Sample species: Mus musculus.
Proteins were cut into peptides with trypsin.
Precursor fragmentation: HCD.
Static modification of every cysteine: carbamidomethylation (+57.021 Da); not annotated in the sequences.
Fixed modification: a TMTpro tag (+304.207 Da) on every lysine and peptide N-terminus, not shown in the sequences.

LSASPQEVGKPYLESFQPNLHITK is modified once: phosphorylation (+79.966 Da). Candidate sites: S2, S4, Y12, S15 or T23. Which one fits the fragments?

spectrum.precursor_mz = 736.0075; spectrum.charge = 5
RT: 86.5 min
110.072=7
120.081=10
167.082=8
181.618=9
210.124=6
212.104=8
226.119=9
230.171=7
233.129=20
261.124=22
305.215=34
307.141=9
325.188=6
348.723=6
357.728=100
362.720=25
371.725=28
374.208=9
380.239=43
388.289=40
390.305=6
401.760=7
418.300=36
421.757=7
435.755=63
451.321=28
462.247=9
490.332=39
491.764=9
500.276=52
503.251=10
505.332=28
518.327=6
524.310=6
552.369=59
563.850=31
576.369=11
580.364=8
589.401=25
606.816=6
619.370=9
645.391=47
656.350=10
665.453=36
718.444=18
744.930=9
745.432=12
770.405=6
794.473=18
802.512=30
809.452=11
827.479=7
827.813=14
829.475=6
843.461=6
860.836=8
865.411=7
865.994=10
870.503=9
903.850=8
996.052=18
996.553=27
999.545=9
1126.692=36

What is seen for b2 at 505.332 and b3 at 576.369 fits S4 and does not fit S2. y16 3+ at 827.479, b10 2+ at 843.461 and y14 2+ at 996.052 can be explained by S4 but not by Y12. The assignment to S4 agrees with y11 2+ at 809.452, y12 2+ at 865.994 and y14 2+ at 996.052, while the assignment to S15 does not. site: S4 | peptide: LSAS[+79.9663]PQEVGKPYLESFQPNLHITK.

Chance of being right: 0.99
Fragment annotation: imm H = 110.072, imm F = 120.081, whole tag = 305.215, int(PNL) = 325.188, int(PYL) = 374.208, a1 = 390.305, y4 2+ = 401.760, b1 = 418.300, y1 = 451.321, int(PNLH) = 462.247, int(PYLE) = 503.251, b2 = 505.332, y2 = 552.369, y7 2+ = 563.850, b3 = 576.369, int(VGK) = 589.401, y8-NH3 2+ = 619.370, b4-H3PO4 = 645.391, y3 = 665.453, int(EVGK) = 718.444, y10 2+ = 744.930, y10 2+ isotope = 745.432, b10-H3PO4 2+ = 794.473, y4 = 802.512, y11 2+ = 809.452, y16 3+ = 827.479, y16 3+ isotope = 827.813, b10 2+ = 843.461, y12 2+ = 865.994, b6-H3PO4 = 870.503, y14 2+ = 996.052, y14 2+ isotope = 996.553, b7-H3PO4 = 999.545, y7 = 1126.692